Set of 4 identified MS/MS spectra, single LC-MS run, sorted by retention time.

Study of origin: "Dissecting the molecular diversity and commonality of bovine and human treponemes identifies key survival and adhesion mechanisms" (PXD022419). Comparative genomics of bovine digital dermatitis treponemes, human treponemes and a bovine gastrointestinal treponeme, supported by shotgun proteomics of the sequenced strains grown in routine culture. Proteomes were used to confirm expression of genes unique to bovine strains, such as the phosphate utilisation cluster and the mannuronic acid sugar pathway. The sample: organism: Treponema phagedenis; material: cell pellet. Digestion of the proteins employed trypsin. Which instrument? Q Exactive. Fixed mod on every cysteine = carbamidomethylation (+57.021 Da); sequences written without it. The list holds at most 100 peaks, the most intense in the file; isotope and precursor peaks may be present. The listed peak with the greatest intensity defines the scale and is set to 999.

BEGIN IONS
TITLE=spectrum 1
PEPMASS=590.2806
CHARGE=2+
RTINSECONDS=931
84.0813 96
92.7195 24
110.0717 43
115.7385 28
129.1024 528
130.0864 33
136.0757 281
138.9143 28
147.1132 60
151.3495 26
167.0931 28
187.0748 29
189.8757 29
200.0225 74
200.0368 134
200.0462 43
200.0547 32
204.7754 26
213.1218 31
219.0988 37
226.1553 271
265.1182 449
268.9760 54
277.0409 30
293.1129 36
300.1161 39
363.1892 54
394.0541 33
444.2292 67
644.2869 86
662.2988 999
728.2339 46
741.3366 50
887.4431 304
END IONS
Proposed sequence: YEPKPSDSEK
Confidence in the match: 0.90
Explained intensity: 79%
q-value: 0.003
Marked peaks: y1 147.1132 | y3 363.1892 | y6 662.2988 | y8 887.4431 | y8++ 444.2292 | b2 293.1129 | y1-H2O 129.1024 | y1-NH3 130.0864 | y6-H2O 644.2869 | a2 265.1182 | internal PK 226.1553 | immonium K-NH3 84.0813 | immonium Y 136.0757

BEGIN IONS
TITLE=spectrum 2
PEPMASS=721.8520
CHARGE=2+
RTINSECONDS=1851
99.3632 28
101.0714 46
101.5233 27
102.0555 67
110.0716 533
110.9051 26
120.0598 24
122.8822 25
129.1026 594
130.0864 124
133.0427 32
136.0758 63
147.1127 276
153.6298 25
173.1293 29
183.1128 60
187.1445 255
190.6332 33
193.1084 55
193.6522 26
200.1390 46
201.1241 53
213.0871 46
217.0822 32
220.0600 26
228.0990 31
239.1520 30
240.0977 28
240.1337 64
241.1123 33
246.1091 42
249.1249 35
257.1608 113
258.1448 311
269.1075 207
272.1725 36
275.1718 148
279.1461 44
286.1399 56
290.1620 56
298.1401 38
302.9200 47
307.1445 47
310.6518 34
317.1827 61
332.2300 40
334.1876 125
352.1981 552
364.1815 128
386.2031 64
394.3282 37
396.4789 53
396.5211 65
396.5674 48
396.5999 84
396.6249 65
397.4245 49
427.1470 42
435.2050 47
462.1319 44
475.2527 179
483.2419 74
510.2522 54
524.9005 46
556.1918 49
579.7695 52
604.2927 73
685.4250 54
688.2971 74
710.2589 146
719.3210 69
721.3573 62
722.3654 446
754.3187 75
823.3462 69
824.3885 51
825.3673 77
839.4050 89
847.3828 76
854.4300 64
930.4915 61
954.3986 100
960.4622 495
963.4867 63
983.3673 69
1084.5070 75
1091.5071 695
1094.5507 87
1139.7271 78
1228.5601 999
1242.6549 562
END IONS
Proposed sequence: TIHMLQDEAEQK
Confidence in the match: 0.99
Explained intensity: 59%
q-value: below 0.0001
Marked peaks: y1 147.1127 | y2 275.1718 | y4 475.2527 | y5 604.2927 | y6 719.3210 | y7 847.3828 | y8 960.4622 | y9 1091.5071 | y10 1228.5601 | b3 352.1981 | b4 483.2419 | b7 839.4050 | y1-H2O 129.1026 | y1-NH3 130.0864 | y2-H2O 257.1608 | y2-NH3 258.1448 | y3-H2O 386.2031 | b3-H2O 334.1876 | a2 187.1445 | internal HM-CO 241.1123 | internal HM 269.1075 | internal HMLQ 510.2522 | immonium Q 101.0714 | immonium E 102.0555 | immonium H 110.0716

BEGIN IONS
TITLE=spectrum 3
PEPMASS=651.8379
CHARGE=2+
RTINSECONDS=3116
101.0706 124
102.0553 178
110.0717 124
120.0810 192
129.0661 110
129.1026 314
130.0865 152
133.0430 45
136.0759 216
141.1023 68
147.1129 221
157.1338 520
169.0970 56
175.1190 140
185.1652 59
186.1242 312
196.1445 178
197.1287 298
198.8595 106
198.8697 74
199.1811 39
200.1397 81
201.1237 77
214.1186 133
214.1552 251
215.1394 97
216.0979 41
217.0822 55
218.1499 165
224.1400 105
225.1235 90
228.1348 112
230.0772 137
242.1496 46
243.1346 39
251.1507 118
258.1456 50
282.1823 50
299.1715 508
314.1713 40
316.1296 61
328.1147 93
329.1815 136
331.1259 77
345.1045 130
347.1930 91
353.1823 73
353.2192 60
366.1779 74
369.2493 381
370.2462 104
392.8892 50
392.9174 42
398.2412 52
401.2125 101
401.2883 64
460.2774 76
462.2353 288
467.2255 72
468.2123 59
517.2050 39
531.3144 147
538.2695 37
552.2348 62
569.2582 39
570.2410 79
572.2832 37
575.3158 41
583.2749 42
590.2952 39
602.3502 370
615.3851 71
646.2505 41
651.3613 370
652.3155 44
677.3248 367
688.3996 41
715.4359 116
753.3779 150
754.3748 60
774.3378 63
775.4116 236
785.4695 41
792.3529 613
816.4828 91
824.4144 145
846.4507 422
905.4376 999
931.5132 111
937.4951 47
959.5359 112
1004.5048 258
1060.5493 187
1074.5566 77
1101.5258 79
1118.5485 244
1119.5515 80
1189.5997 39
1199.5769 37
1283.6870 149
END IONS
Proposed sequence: ALNVLDSQWEK
Confidence in the match: 0.99
Explained intensity: 40%
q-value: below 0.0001
Marked peaks: y1 147.1129 | y3 462.2353 | y4 590.2952 | y5 677.3248 | y6 792.3529 | y7 905.4376 | y8 1004.5048 | y9 1118.5485 | b3 299.1715 | b4 398.2412 | y1-H2O 129.1026 | y1-NH3 130.0865 | y2-H2O 258.1456 | y4-H2O 572.2832 | y6-H2O 774.3378 | y9-NH3 1101.5258 | b8-NH3 824.4144 | a2 157.1338 | a4 370.2462 | internal DSQ 331.1259 | internal DSQW 517.2050 | immonium Q 101.0706 | immonium E 102.0553 | y9 13C 1119.5515
Another precursor seems to contribute: QIEDTIAAIEAK, charge 2, m/z 651.35; its peaks: y2 218.1499 | b2 242.1496 | y3 347.1930 | y4 460.2774 | y5 531.3144 | y6 602.3502 | y7 715.4359 | y8 816.4828 | y9 931.5132 | y10 1060.5493

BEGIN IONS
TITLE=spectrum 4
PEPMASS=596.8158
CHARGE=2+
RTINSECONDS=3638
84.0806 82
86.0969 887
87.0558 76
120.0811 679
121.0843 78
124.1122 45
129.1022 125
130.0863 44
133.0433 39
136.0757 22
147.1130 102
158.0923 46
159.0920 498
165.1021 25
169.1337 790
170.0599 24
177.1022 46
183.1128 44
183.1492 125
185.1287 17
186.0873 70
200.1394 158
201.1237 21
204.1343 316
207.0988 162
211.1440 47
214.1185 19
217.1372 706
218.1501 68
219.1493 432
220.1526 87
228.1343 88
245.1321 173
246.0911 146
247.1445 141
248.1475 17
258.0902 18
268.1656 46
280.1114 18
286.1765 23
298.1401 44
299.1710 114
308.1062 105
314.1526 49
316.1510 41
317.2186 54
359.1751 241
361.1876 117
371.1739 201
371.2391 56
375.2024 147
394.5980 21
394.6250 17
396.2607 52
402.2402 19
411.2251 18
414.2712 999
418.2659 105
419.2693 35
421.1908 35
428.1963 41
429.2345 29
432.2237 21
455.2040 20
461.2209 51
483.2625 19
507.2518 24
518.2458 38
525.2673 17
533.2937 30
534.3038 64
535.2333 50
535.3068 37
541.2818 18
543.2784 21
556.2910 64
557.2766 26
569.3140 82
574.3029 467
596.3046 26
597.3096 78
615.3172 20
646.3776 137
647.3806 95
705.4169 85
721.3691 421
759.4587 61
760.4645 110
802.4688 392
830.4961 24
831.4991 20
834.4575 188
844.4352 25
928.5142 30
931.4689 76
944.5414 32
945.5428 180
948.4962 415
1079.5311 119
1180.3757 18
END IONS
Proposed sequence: IMNLFCPIGK
Confidence in the match: 0.99
Explained intensity: 61%
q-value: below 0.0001
Marked peaks: y1 147.1130 | y2 204.1343 | y3 317.2186 | y4 414.2712 | y5 574.3029 | y6 721.3691 | y6++ 361.1876 | y7 834.4575 | y8 948.4962 | y9 1079.5311 | b2 245.1321 | b3 359.1751 | y1-H2O 129.1022 | y1-NH3 130.0863 | y4-H2O 396.2607 | y5-NH3 557.2766 | y8-NH3 931.4689 | a2 217.1372 | internal PI-CO 183.1492 | internal NL-CO 200.1394 | internal PI 211.1440 | internal NL 228.1343 | internal MN 246.0911 | internal CP 258.0902 | internal PIG 268.1656 | internal FC-CO 280.1114 | internal FC 308.1062 | internal CPI 371.1739 | internal NLF 375.2024 | internal LFC 421.1908 | internal CPIG 428.1963 | internal LFCP 518.2458 | internal NLFC 535.2333 | immonium K-NH3 84.0806 | immonium L/I 86.0969 | immonium N 87.0558 | immonium F 120.0811 | immonium C(cam) 133.0433 | immonium F 13C 121.0843